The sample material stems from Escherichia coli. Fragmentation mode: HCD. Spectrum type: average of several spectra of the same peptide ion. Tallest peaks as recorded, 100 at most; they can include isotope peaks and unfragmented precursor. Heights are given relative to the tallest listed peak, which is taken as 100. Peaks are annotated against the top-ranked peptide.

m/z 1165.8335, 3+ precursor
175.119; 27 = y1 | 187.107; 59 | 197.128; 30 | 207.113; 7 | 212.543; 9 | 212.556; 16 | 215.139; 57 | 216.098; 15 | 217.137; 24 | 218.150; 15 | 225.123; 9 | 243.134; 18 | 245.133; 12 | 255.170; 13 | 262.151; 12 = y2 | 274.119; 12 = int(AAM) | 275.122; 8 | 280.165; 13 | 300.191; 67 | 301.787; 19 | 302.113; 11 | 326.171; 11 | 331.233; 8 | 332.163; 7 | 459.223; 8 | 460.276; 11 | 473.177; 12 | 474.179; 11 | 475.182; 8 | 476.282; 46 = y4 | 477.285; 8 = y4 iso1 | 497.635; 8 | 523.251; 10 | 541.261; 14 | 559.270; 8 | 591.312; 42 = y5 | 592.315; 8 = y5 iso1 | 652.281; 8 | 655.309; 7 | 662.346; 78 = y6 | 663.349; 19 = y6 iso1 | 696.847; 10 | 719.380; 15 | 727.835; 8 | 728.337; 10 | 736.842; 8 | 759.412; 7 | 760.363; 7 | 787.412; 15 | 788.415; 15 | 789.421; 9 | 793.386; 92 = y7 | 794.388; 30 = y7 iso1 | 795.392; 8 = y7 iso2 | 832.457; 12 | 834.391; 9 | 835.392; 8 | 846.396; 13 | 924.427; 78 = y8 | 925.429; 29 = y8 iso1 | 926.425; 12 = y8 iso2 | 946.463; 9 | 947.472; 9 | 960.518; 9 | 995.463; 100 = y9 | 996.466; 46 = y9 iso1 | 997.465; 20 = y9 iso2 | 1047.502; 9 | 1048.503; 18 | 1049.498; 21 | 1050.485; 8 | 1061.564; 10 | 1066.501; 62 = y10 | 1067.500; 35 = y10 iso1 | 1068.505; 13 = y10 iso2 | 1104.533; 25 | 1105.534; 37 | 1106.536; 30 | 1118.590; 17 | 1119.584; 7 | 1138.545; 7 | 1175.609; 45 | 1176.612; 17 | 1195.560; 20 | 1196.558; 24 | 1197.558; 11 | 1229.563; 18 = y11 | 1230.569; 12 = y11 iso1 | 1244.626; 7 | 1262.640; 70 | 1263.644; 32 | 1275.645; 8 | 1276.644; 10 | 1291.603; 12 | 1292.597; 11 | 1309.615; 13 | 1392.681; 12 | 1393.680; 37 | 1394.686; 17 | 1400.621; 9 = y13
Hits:
  NHQLAAY[Phospho]ELT[Phospho]NTVTHNQGNYAAMMADTISR, 0.25
  NHQLAAY[Phospho]ELTNTVT[Phospho]HNQGNYAAMMADTISR, 0.20
  NHQLAAY[Phospho]ELTNT[Phospho]VTHNQGNYAAMMADTISR, 0.20
  NHQLAAYELTNT[Phospho]VT[Phospho]HNQGNYAAMMADTISR, 0.05
  anything else, 0.30
The fragments leave the site open.